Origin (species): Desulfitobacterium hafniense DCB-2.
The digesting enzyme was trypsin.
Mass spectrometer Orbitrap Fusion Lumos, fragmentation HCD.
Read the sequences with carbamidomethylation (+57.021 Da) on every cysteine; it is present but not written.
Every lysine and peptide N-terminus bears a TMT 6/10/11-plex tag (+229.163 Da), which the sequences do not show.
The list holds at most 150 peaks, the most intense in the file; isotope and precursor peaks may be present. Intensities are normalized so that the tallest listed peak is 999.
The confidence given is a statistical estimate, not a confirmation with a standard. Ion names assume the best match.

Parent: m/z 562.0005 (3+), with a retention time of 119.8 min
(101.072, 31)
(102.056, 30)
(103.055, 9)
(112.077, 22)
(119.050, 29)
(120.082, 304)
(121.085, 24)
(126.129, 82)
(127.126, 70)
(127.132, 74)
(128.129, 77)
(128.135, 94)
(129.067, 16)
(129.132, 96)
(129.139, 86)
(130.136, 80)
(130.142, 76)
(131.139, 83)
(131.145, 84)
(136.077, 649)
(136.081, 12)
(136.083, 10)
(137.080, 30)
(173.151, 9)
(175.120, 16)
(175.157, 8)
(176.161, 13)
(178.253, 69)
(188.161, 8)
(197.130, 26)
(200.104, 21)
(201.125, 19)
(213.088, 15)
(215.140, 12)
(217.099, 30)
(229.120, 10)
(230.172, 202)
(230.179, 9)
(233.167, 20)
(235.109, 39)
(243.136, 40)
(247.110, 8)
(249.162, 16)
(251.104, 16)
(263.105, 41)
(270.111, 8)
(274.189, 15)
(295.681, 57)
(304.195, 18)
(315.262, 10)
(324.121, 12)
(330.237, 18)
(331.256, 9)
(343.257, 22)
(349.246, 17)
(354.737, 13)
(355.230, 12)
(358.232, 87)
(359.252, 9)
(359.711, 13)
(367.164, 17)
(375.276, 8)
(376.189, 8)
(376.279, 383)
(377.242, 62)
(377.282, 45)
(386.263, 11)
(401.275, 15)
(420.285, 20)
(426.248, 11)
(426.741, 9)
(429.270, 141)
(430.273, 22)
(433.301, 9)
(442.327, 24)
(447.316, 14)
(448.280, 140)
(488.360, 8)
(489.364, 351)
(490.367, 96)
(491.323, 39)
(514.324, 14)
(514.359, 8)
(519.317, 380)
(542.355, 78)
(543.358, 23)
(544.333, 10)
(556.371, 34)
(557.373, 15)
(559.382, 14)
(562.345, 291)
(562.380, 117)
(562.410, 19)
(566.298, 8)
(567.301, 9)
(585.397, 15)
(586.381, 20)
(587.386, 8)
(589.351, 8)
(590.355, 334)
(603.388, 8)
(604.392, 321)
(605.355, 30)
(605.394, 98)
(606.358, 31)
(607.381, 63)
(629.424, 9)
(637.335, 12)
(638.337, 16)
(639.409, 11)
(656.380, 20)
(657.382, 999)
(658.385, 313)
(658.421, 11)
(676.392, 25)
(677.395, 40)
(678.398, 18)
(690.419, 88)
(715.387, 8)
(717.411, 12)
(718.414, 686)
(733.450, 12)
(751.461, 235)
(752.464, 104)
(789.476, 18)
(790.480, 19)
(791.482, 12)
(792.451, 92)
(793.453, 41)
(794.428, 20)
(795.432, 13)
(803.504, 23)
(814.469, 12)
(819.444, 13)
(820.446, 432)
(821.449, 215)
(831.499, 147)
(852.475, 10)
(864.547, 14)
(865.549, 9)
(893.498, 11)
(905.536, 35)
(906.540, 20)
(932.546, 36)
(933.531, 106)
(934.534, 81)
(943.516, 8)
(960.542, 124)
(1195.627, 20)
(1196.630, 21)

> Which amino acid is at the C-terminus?
Lysine, symbol K.

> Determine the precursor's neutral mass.
1682.980 Da [(m/z − 1.00728) × 3].

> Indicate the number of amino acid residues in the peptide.
10 amino acid residues.

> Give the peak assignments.
101.072 imm(Q); 120.082 imm(F); 121.085 imm(F)+i; 126.129 reporter; 127.126 reporter; 127.132 reporter; 128.129 reporter; 128.135 reporter; 129.132 reporter; 129.139 reporter; 130.136 reporter; 130.142 reporter; 131.139 reporter; 131.145 reporter; 136.077 imm(Y); 137.080 imm(Y)+i; 201.125 int LD-CO; 229.120 int LD; 230.172 intact tag; 235.109 int FD-CO; 263.105 int FD; 330.237 a1; 358.232 b1; 359.252 y1-NH3; 376.189 int LFD; 376.279 y1; 377.282 y1+i; 401.275 a2; 429.270 b2; 430.273 b2+i; 489.364 y2; 490.367 y2+i; 514.359 a3; 542.355 b3; 543.358 b3+i; 586.381 y3-H2O; 587.386 y3-H2O+i; 604.392 y3; 605.394 y3+i; 657.382 b4; 658.385 b4+i; 733.450 y4-H2O; 751.461 y4; 752.464 y4+i; 792.451 a5; 793.453 a5+i; 820.446 b5; 821.449 b5+i; 864.547 y5; 865.549 y5+i; 905.536 a6; 906.540 a6+i; 933.531 b6; 934.534 b6+i; 1195.627 b8; 1196.630 b8+i

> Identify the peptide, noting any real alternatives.
QALDYLFDLK
Confidence: 0.99

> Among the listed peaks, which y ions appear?
y1, y2, y3, y4 and y5.